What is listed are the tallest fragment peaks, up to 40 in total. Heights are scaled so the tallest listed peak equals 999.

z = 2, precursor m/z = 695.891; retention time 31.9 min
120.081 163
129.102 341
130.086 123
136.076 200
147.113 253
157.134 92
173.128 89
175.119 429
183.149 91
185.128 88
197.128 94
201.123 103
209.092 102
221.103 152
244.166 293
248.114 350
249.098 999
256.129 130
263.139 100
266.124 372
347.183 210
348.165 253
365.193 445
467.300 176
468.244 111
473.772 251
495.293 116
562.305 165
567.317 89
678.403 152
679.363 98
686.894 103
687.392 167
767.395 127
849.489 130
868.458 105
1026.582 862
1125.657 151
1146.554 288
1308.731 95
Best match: QHVPLEQVEALK
Match confidence: 90%
Calculated mass: 1389.7616 Da | Intensity explained: 56% | Bonds covered: 3 of 11 | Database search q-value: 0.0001 | Protein: Uveal autoantigen with coiled-coil domains and ankyrin repeats (UACA, Q9BZF9) | Observed mass: 1389.767 Da
Peak assignments: 147.113: y1; 1026.582: y9; 1125.657: y10; 266.124: b2; 365.193: b3; 129.102: y1-H2O; 130.086: y1-NH3; 248.114: b2-H2O; 249.098: b2-NH3; 347.183: b3-H2O; 348.165: b3-NH3; 157.134: int(AL-CO); 185.128: int(AL); 197.128: int(VP); 468.244: int(PLEQ); 567.317: int(PLEQV)

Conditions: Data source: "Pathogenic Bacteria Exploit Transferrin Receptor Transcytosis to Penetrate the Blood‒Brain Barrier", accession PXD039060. The sample was obtained from Homo sapiens. Sample conditions: strain: HBMEC (human brain microvascular endothelial cells). The proteins had been digested by trypsin. Instrument: Q Exactive HF; fragmentation: HCD.